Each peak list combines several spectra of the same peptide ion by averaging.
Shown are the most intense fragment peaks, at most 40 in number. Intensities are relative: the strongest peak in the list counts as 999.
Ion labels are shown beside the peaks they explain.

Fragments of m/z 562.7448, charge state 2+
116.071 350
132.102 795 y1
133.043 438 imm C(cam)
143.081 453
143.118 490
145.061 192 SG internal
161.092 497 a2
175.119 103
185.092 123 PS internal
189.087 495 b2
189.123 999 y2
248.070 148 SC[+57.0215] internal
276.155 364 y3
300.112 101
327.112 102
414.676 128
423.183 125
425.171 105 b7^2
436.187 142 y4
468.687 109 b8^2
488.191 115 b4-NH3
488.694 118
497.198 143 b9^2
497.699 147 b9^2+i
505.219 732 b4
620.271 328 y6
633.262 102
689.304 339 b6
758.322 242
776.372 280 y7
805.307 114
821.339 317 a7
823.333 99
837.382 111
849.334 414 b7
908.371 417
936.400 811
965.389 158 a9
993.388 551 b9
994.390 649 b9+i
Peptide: STC[+57.0215]RPSC[+57.0215]SGL
Estimated confidence: confident, 99%
Chemical formula: C42H73N15O17S2
Bonds covered: 7 of 9
Taxon: Homo sapiens
Residues whose order the peaks leave open: S1-T2, P5-S6

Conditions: The biological source of the sample is Homo sapiens. Method used for fragmentation: HCD.